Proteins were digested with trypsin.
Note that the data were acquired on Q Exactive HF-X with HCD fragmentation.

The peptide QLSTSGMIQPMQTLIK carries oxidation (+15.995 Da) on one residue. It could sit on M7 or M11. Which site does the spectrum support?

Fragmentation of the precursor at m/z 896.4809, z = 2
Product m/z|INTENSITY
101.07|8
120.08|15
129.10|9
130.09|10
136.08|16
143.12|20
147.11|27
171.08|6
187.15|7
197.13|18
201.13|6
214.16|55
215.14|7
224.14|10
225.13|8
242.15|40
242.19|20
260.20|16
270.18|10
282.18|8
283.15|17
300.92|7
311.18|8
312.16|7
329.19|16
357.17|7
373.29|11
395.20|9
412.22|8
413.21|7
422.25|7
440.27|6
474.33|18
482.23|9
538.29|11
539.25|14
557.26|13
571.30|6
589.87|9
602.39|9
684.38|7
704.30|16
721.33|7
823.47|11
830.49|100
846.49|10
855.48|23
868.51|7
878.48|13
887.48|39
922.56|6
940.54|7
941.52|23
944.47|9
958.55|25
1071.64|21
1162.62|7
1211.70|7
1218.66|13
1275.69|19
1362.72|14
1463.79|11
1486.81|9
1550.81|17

Evidence: y(7) at 830.49, y(8) at 958.55 and y(9) at 1071.64. Fits M7. Does not fit M11. So it is M7: QLSTSGM[+15.9949]IQPMQTLIK.

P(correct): 0.99
Interpreted peaks: y(7) (830.49), a(2) (214.16), b(2) (242.15), prec-H2O++ (887.48), y(1) (147.11), y(8) (958.55), y(8)-NH3 (941.52), y(9) (1071.64), y(2)-H2O (242.19), y(11) (1275.69), internal TL-H2O (197.13), y(4) (474.33), y(14) (1550.81), b(7)-NH3 (704.30), y(2) (260.20), b(3) (329.19), y(12) (1362.72), b(6)-NH3 (557.26), y(3) (373.29), y(13) (1463.79), y(1)-NH3 (130.09), b(2)-H2O (224.14), y(1)-H2O (129.10), y(5) (602.39), y(14)-CH4SO (1486.81), b(3)-H2O (311.18), b(2)-NH3 (225.13), a(1) (101.07), b(4)-H2O (412.22), y(8)-H2O (940.54), y(11)-CH4SO (1211.70), internal TL-CO (187.15), internal QPM (357.17), b(3)-NH3 (312.16), internal TL (215.14), internal PMQTLI (684.38), b(4)-NH3 (413.21), b(7) (721.33), internal PMQTL (571.30), internal LS (201.13)